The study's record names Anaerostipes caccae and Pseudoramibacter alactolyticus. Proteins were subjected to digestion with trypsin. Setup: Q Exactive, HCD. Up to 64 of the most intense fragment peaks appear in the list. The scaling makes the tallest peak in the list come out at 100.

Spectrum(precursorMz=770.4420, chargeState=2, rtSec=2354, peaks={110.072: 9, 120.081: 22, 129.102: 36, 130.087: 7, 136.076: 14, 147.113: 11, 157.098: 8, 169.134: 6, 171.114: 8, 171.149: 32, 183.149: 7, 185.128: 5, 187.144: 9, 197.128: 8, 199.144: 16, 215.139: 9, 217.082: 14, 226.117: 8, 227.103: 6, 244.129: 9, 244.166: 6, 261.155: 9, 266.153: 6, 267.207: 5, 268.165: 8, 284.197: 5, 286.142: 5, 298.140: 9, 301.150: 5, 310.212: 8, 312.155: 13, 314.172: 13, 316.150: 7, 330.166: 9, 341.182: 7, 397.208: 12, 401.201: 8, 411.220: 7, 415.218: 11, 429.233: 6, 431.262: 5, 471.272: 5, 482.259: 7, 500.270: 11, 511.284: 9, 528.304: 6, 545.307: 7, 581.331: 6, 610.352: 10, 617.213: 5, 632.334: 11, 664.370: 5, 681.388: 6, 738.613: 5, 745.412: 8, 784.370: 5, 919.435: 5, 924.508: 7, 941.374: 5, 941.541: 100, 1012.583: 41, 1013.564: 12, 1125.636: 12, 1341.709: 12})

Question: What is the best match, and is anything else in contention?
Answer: VVDTLAPVISNVANK, firm

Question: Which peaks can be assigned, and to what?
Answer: 941.541 y9 | 1012.583 y10 | 129.102 y1-18 | 171.149 a2 | 199.144 b2 | 217.082 int DT | 314.172 b3 | 312.155 int DTL-18 | 397.208 b4-18 | 415.218 b4 | 632.334 y6 | 147.113 y1 | 610.352 int PVISNV | 330.166 int DTL | 511.284 int PVISN | 298.140 int VDT-18 | 187.144 int TL-28 | 244.129 y2-17 | 215.139 int TL | 261.155 y2 | 197.128 int PV | 401.201 int DTLA | 745.412 y7 | 171.114 int VA | 310.212 int PVI | 268.165 int APV | 130.087 y1-17 | 545.307 y5 | 924.508 y9-17 | 316.150 int VDT | 429.233 int VDTL | 169.134 int PV-28 | 581.331 b6-18 | 528.304 b5 | 301.150 int SNV | 471.272 y9(2+) | 185.128 int LA | 431.262 y4

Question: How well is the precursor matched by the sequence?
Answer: Error +1.7 ppm vs. calculated m/z 770.4407.

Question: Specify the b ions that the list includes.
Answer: b2, b3, b4 and b5.

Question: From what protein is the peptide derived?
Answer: ErfK/YbiS/YcfS/YnhG (ANACAC_01159, B0MC68, Anaerostipes caccae), residues 292 to 306.

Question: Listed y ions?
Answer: y1, y2, y4, y5, y6, y7, y9 and y10.